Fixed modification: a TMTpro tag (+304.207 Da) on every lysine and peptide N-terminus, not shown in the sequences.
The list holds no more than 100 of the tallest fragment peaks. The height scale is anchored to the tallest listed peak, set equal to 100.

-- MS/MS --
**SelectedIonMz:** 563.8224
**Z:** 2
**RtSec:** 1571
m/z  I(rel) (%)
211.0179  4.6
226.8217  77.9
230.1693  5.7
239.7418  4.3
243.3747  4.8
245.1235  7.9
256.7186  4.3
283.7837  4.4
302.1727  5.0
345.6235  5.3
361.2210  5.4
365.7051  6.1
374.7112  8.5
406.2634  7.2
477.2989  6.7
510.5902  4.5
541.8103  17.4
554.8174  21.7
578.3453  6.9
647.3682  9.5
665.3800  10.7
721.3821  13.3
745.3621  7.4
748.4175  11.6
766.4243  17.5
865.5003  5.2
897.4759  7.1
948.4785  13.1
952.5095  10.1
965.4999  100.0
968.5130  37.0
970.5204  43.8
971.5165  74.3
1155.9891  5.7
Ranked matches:
1) TATSTVSR | secure, 99%
PTMs: only the fixed ones
Monoisotopic mass: 1125.6314 Da
Precursor error: -1.1 ppm
Explained intensity: 21%
Backbone bonds with an ion: 6 of 7
Protein: Putative RTX family exoprotein (Bd1623, Q6MMK5)
Location: 310-317
Organism: Bdellovibrio bacteriovorus
Neutral mass: 1125.630 Da
Peak labels: precursor-H2O++ (554.8174); b5 (766.4243); y7 (721.3821); b5-H2O (748.4175); b4 (665.3800); b4-H2O (647.3682); y2-NH3 (245.1235); b1 (406.2634); b3 (578.3453); b2 (477.2989); y3 (361.2210); b6 (865.5003)

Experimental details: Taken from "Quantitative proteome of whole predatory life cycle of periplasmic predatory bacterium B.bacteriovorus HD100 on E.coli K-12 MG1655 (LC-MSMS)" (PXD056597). The sample derives from Bdellovibrio bacteriovorus HD100. Recorded for this sample: strain: HD100 and K-12 MG1655; material: cell pellet; genotype: wild type; medium: Ca/HEPES buffer. Digestion: trypsin. Measurements were performed with Orbitrap Fusion Lumos as the instrument.